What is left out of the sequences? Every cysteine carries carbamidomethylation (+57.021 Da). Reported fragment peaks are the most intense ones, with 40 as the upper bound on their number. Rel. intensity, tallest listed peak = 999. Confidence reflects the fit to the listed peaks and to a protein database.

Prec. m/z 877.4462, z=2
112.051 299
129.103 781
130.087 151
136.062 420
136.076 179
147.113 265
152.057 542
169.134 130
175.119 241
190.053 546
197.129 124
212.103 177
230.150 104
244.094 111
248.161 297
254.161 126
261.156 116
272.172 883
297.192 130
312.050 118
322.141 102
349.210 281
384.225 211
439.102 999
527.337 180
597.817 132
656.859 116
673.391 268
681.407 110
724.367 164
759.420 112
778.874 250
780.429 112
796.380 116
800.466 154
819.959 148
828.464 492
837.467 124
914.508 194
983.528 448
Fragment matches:
129.103  y1-H2O
130.087  y1-NH3
147.113  y1
230.150  y2-H2O
248.161  y2
349.210  y3
527.337  b5
597.817  b12-H3PO4++
673.391  y6
800.466  b8
828.464  precursor-H3PO4++
914.508  b9
983.528  b10-H3PO4
Best match: RVTAVTTANS(+79.97)PNLTTK
Confidence: 99%
Molecular formula: C70H125N22O28P | Monoisotopic mass: 1752.8771 Da | Mass error: +0.4 ppm | Cleavages seen: 7 of 15 | Protein match: CCZ1/INTU/HSP4 first Longin domain-containing protein (NCU04598, Q1K6C1) | Residues: 626-641 | Organism: Neurospora crassa | Precursor neutral mass: 1752.878 Da | Order not shown by the fragments: R1-V5, T6-A8, P11-L13

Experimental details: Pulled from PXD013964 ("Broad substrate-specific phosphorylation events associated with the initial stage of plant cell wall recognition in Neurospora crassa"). The sample is from Neurospora crassa. Sample details: strain: FGSC 2489; genotype: wild type; medium: Vogel's salts, pre-grown on 2% sucrose; treatment: D-xylose; dose: 2 mM; time: 2 minute; extract: IMAC phosphopeptide enrichment. Peptides were generated by digestion with trypsin. Acquisition was done on Q Exactive.